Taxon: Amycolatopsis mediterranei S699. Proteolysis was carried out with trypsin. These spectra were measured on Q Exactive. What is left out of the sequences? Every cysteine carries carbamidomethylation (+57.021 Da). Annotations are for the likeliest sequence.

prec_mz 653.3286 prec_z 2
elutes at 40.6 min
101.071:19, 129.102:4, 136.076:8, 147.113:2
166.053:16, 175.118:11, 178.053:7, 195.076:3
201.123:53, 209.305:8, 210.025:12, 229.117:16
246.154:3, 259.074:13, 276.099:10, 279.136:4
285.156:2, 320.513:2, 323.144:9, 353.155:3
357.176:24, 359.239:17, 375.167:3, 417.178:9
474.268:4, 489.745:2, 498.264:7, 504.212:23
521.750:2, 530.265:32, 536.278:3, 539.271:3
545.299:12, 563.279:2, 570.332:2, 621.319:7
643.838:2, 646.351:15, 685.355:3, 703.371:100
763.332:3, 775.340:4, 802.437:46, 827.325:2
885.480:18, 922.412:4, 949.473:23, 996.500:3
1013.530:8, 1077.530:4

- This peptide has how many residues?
  12 amino acid residues.

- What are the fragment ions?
  y1 +R 175.118
y2 +A 246.154
y3 +L 359.239
y4 +D 474.268
y5 +A 545.299
y6 +T 646.351
y7 +G 703.371
y8 +V 802.437
y9 +M[Oxidation] 949.473
y10 +Q 1077.530
y10++ 539.271
b2 +DI 229.117
b3 +Q 357.176
b4 +M[Oxidation] 504.212
y7-H2O 685.355
y9-CH4SO 885.480
y10-CH4SO 1013.530
y10-H2O++ 530.265
b10-CH4SO 996.500
a2 201.123
int QM[Oxidation] 276.099
int QM[Oxidation]V 375.167
immonium Q 101.071

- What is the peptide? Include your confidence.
  DIQM[Oxidation]VGTADLAR (confident)